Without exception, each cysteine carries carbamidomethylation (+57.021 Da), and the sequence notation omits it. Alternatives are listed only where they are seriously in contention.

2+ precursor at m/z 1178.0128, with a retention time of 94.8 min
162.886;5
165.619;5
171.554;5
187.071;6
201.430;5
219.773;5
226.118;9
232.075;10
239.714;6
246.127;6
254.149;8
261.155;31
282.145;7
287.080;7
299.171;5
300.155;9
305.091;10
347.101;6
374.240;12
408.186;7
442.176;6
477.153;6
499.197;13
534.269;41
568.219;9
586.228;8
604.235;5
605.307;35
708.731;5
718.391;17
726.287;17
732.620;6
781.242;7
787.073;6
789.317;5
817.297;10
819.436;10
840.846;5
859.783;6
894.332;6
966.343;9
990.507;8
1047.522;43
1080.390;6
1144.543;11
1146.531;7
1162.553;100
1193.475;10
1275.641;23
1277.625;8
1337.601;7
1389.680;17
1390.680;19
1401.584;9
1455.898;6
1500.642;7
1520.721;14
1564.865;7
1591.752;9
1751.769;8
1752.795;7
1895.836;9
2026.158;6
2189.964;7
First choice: EGICGSCAMNIN(deam)GGNTLACLNK
Est. probability: 0.99
Elemental formula: C92H155N29O35S4
Calculated mass: 2354.0123 Da
Cleavages seen: 17 of 21
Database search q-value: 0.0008
Neutral mass: 2354.011 Da
Residues the ladder does not order: E1-G2, G5-S6, G14-N15, N21-K22
Assigned peaks: b2 (187.071), internal-CA (232.075), y2 (261.155), b3-H2O (282.145), internal-CGS-H2O (287.080), b3 (300.155), internal-CGS (305.091), y3 (374.240), b4-H2O (442.176), b5-H2O (499.197), y4 (534.269), b6-H2O (586.228), b6 (604.235), y5 (605.307), y6 (718.391), b8-H2O (817.297), y7 (819.436), b9 (966.343), y9 (990.507), y10 (1047.522), b10 (1080.390), y11-H2O (1144.543), y11 (1162.553), b11 (1193.475), y12 (1275.641), y13 (1389.680), y13 13C (1390.680), y14 (1520.721), y15 (1591.752), y16 (1751.769), y18 (1895.836)

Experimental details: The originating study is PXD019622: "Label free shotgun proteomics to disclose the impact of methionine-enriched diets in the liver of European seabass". Derived from Dicentrarchus labrax. Sample details: material: liver; time: 85 days of feeding. Proteins were subjected to digestion with trypsin. Instrument used: Q Exactive.